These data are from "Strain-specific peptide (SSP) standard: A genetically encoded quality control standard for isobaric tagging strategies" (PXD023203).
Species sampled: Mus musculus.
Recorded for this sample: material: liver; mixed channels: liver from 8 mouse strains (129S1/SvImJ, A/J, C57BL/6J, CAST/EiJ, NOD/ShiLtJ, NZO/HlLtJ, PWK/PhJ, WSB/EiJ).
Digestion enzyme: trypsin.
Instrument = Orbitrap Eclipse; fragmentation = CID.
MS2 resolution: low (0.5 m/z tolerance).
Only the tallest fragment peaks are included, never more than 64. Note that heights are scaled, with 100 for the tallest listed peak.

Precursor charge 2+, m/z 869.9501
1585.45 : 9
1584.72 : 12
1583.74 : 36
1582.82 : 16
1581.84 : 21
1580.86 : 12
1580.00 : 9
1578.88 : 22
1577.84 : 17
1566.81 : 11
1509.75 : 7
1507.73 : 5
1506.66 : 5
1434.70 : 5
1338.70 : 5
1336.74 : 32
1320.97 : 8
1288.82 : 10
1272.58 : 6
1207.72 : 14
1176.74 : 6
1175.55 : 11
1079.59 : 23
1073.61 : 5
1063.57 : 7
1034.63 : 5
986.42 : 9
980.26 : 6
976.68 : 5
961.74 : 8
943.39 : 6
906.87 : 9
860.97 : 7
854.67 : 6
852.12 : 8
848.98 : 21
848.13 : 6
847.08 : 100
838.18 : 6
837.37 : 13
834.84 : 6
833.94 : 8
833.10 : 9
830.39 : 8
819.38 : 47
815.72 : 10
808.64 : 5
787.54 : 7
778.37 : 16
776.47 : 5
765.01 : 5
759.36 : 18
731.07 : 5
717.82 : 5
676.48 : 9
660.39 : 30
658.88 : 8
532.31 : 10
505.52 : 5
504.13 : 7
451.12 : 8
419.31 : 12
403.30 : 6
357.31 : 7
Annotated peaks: 403.30 = y3+ | 778.37 = y6+ | 980.26 = y8+ | 1079.59 = y9+ | 1207.72 = y10+ | 419.31 = b1+ | 532.31 = b2+ | 660.39 = b3+ | 759.36 = b4+ | 961.74 = b6+ | 1336.74 = b9+ | 943.39 = b6-H2O+ | 860.97 = p-H2O++
First choice: (tmtpro)-NIQVDSPYDIS(fo)R (fairly confident, 85%)
Modifications: a TMTpro tag on the N-terminus and formylation on S11
Formula: C69[13C]7H120N18[15N]2O26
Explained intensity: 24%
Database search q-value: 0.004